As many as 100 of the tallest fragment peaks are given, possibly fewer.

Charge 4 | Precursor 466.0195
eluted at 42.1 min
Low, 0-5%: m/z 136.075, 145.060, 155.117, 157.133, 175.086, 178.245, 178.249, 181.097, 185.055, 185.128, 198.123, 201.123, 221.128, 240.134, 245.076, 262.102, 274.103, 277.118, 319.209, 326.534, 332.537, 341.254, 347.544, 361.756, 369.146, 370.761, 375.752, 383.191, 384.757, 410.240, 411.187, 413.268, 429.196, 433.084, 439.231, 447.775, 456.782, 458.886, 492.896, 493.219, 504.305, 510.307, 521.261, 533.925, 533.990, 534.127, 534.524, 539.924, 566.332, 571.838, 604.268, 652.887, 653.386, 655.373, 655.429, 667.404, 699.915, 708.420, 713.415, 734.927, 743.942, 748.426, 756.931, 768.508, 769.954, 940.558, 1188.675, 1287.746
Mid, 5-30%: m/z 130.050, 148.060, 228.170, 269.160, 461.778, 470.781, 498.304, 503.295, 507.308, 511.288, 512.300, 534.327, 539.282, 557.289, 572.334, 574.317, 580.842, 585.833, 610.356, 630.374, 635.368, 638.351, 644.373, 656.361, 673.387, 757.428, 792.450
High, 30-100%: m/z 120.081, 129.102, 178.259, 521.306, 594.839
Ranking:
#1 EKRKIIGDTFVKIANE | 0.75
#2 KERKIIGDTFVKIANE | 0.20
Annotation, assuming the first: 120.081 = imm. F, 130.050 = y1-H2O, 148.060 = y1, 157.133 = int(IA-CO), 185.128 = int(IA), 228.170 = int(VK), 240.134 = b2-H2O, 245.076 = y2-NH3, 262.102 = y2, 274.103 = int(GDT), 319.209 = b5-H2O++, 341.254 = int(VKI), 375.752 = b6-H2O++, 384.757 = b6++, 413.268 = b7++, 429.196 = y4-NH3, 461.778 = b8-H2O++, 470.781 = b8++, 510.307 = b13+++, 512.300 = b9-H2O++, 521.306 = b9++, 533.990 = b14+++, 557.289 = y5-NH3, 574.317 = y5, 585.833 = b10-H2O++, 594.839 = b10++, 635.368 = b11-H2O++, 644.373 = b11++, 655.373 = y6-H2O, 655.429 = b5, 656.361 = y6-NH3, 673.387 = y6, 708.420 = b12++, 768.508 = b6, 940.558 = b8, 1188.675 = b10, 1287.746 = b11

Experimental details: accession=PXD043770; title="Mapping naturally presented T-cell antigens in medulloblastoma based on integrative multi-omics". Sample: Homo sapiens. The sample: material: brain tumor tissue; clinical group: medulloblastoma; extract: HLA class II immunoprecipitation (Tü39 and L243). The experiment did not involve protease digestion of the sample. The fragmentation method was HCD, and the measurements were made on Orbitrap Fusion Lumos.